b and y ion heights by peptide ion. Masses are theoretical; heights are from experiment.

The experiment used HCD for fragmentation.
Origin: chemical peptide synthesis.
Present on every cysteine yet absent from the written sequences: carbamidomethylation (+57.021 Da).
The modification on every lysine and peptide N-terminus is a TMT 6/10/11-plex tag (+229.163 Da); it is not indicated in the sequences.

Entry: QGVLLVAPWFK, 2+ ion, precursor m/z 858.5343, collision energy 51
	(358.23 58) (b1)
	(376.28 21) (y1)
	(415.25 99) (b2)
	(514.32 100) (b3)
	(523.34 18) (y2)
	(627.40 66) (b4)
	(709.42 5) (y3)
	(740.49 21) (b5)
	(806.48 5) (y4)
	(839.56 3) (b6)

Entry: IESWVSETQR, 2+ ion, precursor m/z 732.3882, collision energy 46
	(175.12 94) (y1)
	(303.18 20) (y2)
	(343.25 56) (b1)
	(404.23 32) (y3)
	(472.30 89) (b2)
	(533.27 6) (y4)
	(559.33 100) (b3)
	(620.30 11) (y5)
	(719.37 7) (y6)
	(745.41 49) (b4)
	(844.48 13) (b5)
	(905.45 5) (y7)
	(931.51 6) (b6)
	(992.48 10) (y8)
	(1121.52 5) (y9)

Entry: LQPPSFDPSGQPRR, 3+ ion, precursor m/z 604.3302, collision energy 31
	(175.12 3) (y1)
	(343.25 4) (b1)
	(399.22 100) (y7++)
	(428.27 1) (y3)
	(471.31 16) (b2)
	(670.84 4) (y12++)
	(752.45 2) (b5)
	(797.44 5) (y7)
	(818.94 2) (b13++)
	(899.52 1) (b6)
	(1014.55 33) (b7)

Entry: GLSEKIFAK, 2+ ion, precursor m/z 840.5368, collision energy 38
	(287.19 45) (b1)
	(376.28 100) (y1)
	(400.28 44) (b2)
	(447.31 70) (y2)
	(487.31 42) (b3)
	(532.87 40) (y5++)
	(543.85 16) (b6++)
	(594.38 83) (y3)
	(597.39 10) (y6++)
	(616.35 48) (b4)
	(617.38 32) (b7++)
	(640.90 25) (y7++)
	(652.90 18) (b8++)
	(697.44 14) (y8++)
	(707.47 42) (y4)
	(973.61 68) (b5)
	(1064.72 28) (y5)
	(1086.69 48) (b6)
	(1193.77 11) (y6)
	(1233.76 37) (b7)
	(1280.80 20) (y7)
	(1304.80 27) (b8)
	(1393.88 6) (y8)

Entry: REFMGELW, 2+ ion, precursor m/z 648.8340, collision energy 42
	(205.10 56) (y1)
	(318.18 10) (y2)
	(386.27 16) (b1)
	(397.22 9) (b4++)
	(425.73 30) (b5++)
	(490.25 94) (b6++)
	(515.31 10) (b2)
	(546.79 6) (b7++)
	(662.38 8) (b3)
	(793.42 10) (b4)
	(850.44 38) (b5)
	(979.49 100) (b6)
	(1092.57 5) (b7)

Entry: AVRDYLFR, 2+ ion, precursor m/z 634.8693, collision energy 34
	(175.12 88) (y1)
	(301.21 12) (b1)
	(322.19 8) (y2)
	(336.21 10) (b4++)
	(400.28 10) (b2)
	(417.74 5) (b5++)
	(435.27 4) (y3)
	(474.28 4) (b6++)
	(484.77 3) (y7++)
	(547.81 19) (b7++)
	(598.33 100) (y4)
	(671.40 67) (b4)
	(713.36 18) (y5)
	(834.47 2) (b5)
	(947.55 8) (b6)
	(1094.62 29) (b7)

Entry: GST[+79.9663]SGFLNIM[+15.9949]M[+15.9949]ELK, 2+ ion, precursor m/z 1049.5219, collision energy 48
	(287.19 54) (b1)
	(374.22 29) (b2)
	(376.28 100) (y1)
	(489.36 37) (y2)
	(618.40 20) (y3)